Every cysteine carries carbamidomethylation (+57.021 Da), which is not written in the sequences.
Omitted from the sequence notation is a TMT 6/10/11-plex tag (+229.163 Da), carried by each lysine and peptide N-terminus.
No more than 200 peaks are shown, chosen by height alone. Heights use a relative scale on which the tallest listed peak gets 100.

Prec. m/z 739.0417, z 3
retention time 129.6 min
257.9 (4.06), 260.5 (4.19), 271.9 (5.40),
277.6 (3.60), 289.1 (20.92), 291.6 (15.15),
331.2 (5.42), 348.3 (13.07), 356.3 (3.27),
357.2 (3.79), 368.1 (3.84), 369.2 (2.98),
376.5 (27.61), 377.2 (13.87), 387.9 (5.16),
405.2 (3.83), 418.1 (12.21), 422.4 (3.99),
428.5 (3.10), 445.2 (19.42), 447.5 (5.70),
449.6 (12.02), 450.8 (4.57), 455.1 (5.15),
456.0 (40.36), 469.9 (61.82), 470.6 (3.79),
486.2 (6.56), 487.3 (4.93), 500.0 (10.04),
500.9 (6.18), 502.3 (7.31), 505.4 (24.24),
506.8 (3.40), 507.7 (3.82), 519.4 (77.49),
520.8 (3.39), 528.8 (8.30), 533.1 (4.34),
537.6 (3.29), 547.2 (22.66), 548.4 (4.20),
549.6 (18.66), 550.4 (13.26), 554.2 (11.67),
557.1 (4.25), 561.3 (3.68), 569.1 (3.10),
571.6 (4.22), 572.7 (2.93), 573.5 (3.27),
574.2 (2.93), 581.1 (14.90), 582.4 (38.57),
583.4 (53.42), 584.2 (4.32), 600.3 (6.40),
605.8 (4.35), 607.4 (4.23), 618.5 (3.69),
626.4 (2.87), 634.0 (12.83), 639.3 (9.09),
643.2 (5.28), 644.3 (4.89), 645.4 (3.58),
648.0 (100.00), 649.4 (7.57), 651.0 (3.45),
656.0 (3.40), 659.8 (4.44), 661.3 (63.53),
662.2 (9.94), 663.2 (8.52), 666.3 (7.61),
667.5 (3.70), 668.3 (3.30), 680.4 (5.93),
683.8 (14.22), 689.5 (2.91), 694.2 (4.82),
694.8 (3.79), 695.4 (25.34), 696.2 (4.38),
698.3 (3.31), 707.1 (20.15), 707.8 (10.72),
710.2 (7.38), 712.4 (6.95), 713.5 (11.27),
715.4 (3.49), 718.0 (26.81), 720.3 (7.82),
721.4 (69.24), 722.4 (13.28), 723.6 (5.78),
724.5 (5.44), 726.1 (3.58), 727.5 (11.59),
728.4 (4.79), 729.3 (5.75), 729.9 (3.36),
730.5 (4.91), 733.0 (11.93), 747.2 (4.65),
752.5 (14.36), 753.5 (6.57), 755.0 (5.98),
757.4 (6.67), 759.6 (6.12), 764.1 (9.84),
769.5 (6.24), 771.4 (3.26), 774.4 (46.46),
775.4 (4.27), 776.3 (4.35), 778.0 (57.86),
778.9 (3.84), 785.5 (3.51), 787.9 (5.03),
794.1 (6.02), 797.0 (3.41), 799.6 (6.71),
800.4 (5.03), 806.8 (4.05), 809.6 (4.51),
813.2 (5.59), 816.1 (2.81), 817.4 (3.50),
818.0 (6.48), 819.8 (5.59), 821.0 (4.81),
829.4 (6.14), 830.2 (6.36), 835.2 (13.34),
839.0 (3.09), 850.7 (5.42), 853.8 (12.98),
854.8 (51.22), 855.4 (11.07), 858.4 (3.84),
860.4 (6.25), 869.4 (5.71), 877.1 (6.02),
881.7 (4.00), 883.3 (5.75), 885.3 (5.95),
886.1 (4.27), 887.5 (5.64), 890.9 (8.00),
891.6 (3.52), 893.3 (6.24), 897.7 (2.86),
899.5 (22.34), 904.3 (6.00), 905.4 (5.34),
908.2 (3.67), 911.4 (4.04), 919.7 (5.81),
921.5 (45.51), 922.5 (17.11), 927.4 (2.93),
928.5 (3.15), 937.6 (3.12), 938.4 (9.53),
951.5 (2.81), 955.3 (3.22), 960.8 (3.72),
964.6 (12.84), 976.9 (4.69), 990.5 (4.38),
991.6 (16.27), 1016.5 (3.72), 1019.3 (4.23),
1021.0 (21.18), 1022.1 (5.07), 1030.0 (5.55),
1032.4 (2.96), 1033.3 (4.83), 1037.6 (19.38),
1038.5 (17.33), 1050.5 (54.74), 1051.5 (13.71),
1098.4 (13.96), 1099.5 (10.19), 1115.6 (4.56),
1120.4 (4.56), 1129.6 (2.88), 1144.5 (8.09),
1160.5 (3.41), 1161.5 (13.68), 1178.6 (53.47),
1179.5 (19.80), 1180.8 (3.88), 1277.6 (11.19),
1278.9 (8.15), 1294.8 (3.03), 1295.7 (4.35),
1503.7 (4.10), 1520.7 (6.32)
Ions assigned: 289.1 -> y2 +NR, 418.1 -> y3 +E, 547.2 -> y4 +E, 661.3 -> y5 +N, 774.4 -> y6 +L, 921.5 -> y7 +F, 1050.5 -> y8 +E, 1178.6 -> y9 +Q, 1277.6 -> y10 +V, 1520.7 -> y12 +GW, 331.2 -> b1 +T, 445.2 -> b2 +N, 582.4 -> b3 +H, 291.6 -> b3²⁺, 695.4 -> b4 +I, 348.3 -> b4²⁺, 752.5 -> b5 +G, 377.2 -> b5²⁺, 938.4 -> b6 +W, 469.9 -> b6²⁺, 1037.6 -> b7 +V, 519.4 -> b7²⁺, 583.4 -> b8²⁺ +Q, 648.0 -> b9²⁺ +E, 721.4 -> b10²⁺ +F, 778.0 -> b11²⁺ +L, 835.2 -> b12²⁺ +N, 899.5 -> b13²⁺ +E, 1021.0 -> b15²⁺ +EN, 1161.5 -> y9-NH3, 554.2 -> a3, 890.9 -> b13-NH3²⁺ or b13-H2O²⁺, 548.4 -> y4 isotope, 662.2 -> y5 isotope, 753.5 -> b5 isotope, 775.4 -> y6 isotope, 922.5 -> y7 isotope, 1051.5 -> y8 isotope, 1179.5 -> y9 isotope
Top hit: TNHIGWVQEFLNEENR
ID confidence: 99%
Also possible: n/a
PTMs: only the fixed ones
Molecular formula: C95[13C]4H148N27[15N]O30
Error: +0.5 ppm
Cleavages seen: 15 of 15
From protein: Formin-like protein 1 (FMNL1, O95466)
Residues: 130-145
Stretches of unproven order: none

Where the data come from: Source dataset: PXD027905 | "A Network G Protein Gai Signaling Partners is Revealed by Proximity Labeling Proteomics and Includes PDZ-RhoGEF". The sample under study is from Homo sapiens. The proteins had been digested by trypsin. Precursors were fragmented using CID; instrument: Orbitrap Fusion. Fragment m/z values are accurate only to about 0.5.